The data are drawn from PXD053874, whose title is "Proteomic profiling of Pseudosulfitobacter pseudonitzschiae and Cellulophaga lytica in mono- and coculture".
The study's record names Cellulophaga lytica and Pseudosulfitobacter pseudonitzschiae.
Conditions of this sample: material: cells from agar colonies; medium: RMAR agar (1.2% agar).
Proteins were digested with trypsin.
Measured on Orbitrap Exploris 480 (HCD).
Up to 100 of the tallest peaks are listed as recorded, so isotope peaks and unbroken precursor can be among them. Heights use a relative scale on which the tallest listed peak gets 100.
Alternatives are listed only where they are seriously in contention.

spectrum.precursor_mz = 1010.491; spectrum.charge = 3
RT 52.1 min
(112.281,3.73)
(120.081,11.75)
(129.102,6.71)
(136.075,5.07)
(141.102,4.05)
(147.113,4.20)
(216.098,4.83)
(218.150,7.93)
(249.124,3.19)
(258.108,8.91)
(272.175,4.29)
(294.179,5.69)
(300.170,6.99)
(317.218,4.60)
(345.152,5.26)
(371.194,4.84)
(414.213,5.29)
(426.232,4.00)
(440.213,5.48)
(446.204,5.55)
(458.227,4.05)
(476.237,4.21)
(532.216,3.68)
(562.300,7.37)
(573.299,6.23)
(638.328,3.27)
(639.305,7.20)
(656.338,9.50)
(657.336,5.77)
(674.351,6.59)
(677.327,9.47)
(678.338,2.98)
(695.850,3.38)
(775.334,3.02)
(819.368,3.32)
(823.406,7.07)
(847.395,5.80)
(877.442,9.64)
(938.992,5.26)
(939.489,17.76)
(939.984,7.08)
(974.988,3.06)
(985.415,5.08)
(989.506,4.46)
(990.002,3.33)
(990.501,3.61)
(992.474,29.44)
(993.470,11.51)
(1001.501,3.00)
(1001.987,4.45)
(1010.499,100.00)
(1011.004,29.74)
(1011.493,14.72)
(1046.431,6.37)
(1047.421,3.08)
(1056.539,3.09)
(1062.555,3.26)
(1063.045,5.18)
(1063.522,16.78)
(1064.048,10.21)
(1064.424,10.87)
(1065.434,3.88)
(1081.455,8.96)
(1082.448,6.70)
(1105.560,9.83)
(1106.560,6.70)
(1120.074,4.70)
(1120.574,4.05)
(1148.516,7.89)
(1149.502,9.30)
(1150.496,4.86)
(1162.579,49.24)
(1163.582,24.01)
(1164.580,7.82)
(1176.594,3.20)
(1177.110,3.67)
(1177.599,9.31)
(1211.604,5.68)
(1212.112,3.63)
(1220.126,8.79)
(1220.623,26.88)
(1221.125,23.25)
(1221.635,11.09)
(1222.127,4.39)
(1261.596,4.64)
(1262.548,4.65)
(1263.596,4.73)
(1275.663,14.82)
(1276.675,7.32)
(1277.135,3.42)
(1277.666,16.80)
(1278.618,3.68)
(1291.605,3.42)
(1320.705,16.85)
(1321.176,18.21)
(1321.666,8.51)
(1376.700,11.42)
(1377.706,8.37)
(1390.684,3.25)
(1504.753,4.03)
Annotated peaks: 147.113 (y1); 218.150 (y2); 317.218 (y3); 562.300 (y5); 677.327 (y6); 877.442 (y8); 992.474 (y9); 1105.560 (y10); 1162.579 (y11); 1275.663 (y12); 638.328 (y12++); 1376.700 (y13); 974.988 (y18++); 1056.539 (y19++); 300.170 (b2); 414.213 (b3); 1081.455 (b9); 1291.605 (b11); 129.102 (y1-H2O); 1064.424 (b9-NH3); 272.175 (a2); 1263.596 (a11); 426.232 (int. PITN); 573.299 (int. PITNF); 674.351 (int. PITNFT); 120.081 (imm F); 136.075 (imm Y); 993.470 (y9 iso1); 1065.434 (b9-NH3 iso1); 1106.560 (y10 iso1); 1163.582 (y11 iso1); 1164.580 (y11 iso2); 1276.675 (y12 iso1); 1377.706 (y13 iso1)
Hits:
1. IWNTDNSSYPITNFTIGIDSIDNMVAK	99%
Modified residues: none
Molecular formula: C134H205N33O45S
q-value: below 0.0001
Protein match: Dipeptide epimerase (Celly_2500, F0RI36)
Residues: 115-141
Measured neutral mass: 3028.451 Da
Stretches of unproven order: I1-W2, T4-S8, P10-I11, T12-F14, S20-I21, N23-M24